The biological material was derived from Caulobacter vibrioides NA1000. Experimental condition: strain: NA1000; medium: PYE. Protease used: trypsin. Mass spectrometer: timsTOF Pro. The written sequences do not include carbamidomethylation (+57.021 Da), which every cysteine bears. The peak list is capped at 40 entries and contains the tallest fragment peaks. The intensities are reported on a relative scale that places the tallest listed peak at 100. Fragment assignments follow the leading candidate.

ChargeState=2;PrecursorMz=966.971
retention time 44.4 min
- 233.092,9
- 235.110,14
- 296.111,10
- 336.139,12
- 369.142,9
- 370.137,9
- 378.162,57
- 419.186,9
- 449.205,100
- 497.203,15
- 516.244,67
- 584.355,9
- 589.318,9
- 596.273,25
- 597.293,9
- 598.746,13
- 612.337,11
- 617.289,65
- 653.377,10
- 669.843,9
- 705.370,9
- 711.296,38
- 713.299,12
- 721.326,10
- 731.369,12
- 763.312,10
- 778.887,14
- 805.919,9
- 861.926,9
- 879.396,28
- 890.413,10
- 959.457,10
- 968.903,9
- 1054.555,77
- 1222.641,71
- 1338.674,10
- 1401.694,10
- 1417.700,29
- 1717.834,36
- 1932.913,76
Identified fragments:
235.11,internal-YA
378.16,b3
419.19,y3
449.21,b4
497.20,internal-YAFD
516.24,y4
596.27,b5
617.29,y5
711.30,b6
879.40,b8
1054.56,y9
1222.64,y11
1417.70,b13
Rank 1: DVYAFDPAPVQLTPDER - 99%
Elemental formula: C87H129N21O29
Protein: beta-N-acetylhexosaminidase (CCNA_00456, A0A0H3C3S4)